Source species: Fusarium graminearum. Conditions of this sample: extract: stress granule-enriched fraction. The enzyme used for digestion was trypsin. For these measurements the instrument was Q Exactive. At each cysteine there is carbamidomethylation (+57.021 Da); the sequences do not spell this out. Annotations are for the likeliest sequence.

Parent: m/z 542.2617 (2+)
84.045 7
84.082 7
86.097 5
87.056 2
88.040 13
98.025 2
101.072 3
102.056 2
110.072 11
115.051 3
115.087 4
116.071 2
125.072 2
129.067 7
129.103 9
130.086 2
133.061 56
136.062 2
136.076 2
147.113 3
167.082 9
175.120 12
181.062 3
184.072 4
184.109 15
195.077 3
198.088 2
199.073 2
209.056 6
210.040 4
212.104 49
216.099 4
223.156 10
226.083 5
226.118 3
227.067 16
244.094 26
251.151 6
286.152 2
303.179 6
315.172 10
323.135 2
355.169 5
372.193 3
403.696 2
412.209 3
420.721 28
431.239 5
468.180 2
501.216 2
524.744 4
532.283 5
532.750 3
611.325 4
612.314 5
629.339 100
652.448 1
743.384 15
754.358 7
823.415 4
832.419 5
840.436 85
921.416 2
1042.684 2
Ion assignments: y1+ +R = 175.120; y2+ +Q = 303.179; y3+ +Q = 431.239; y4+ +T = 532.283; y5+ +P = 629.339; y5++ = 315.172; y6+ +N = 743.384; y6++ = 372.193; y7+ +P = 840.436; y7++ = 420.721; b2+ +DQ = 244.094; y2-NH3+ = 286.152; y5-H2O+ = 611.325; y5-NH3+ = 612.314; y7-NH3+ = 823.415; y7-NH3++ = 412.209; b2-H2O+ = 226.083; b2-NH3+ = 227.067; b3-H2O+ = 323.135; a1+ = 88.040; a2+ = 216.099; int. PN-CO = 184.109; int. PN = 212.104; int. QP = 226.118; imm. Q-NH3 = 84.045; imm. N = 87.056; imm. Q = 101.072
Candidates, best first:
  DQPNPTQQR [firm]
Chemical formula: C43H70N16O17; Calculated mass: 1082.5105 Da; Mass error: -1.5 ppm; Matched intensity: 68%; Bonds covered: 7 of 8; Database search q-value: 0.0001; Taxon: Gibberella zeae; Residues whose order the peaks leave open: D1-Q2